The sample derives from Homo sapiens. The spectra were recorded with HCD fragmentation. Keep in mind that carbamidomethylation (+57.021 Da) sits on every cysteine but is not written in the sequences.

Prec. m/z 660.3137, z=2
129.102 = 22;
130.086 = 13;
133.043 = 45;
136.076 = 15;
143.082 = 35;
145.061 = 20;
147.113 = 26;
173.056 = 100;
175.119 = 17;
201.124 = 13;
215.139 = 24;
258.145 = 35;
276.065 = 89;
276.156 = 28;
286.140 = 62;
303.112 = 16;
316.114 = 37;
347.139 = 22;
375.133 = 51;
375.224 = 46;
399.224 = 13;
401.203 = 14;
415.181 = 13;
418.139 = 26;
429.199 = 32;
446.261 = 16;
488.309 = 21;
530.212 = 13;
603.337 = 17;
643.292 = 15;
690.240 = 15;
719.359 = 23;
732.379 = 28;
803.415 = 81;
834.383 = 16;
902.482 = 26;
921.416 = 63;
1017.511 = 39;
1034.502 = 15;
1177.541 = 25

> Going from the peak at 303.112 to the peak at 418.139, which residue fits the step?
The distance between the peaks is 115.027, which fits the residue mass of aspartate (D), 115.027.

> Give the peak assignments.
y7 (803.415), int(DVA) (286.140), int(CDV) (375.133), y3 (375.224), Imm-C(cam) (133.043), y9 (1017.511), int(AED) (316.114), y2-H2O (258.145), b1 (143.082), int(AEDL) (429.199), y6 (732.379), y2 (276.156), b3 (418.139), y1 (147.113), y8 (902.482), y10 (1177.541), y1-H2O (129.102), y4 (488.309), y5 (603.337), b2 (303.112), int(DVAE) (415.181), y1-NH3 (130.086)

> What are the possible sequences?
#1 [Carbamyl]-VCDVAEDLVEK: 0.99

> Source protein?
Glia maturation factor beta (GMFB, P60983), residues 7 to 17.